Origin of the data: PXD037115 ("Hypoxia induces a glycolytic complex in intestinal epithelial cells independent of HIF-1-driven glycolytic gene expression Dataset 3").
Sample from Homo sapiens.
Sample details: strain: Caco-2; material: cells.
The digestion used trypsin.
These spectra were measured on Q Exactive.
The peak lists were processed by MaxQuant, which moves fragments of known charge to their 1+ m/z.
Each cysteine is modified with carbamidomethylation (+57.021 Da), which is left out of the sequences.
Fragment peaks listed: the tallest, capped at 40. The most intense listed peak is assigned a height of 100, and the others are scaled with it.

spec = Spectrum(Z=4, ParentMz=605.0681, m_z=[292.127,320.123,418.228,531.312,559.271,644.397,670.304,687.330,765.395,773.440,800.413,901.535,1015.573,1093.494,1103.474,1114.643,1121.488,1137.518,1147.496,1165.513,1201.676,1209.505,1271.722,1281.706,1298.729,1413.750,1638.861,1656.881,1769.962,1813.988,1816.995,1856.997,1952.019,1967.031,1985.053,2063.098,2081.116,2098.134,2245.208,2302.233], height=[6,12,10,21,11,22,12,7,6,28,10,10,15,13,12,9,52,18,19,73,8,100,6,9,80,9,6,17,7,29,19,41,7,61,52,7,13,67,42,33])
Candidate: NGFIQSLKDDPS(+27.99)VSKEILAEAK
Conf.: doubtful
Competing matches: NGFIQSLKDDPSVS(+27.99)KEILAEAK (doubtful); NGFIQS(+27.99)LKDDPSVSKEILAEAK (doubtful); NGFIQSLK(+27.99)DDPSVSKEILAEAK (doubtful)
Localization is not certain.
Precursor neutral mass: 2416.243 Da
Fragment assignments for the leading candidate:
m/z 418.228: y4
m/z 531.312: y5
m/z 644.397: y6
m/z 773.440: y7
m/z 901.535: y8
m/z 1281.706: y12-18
m/z 2081.116: y19-18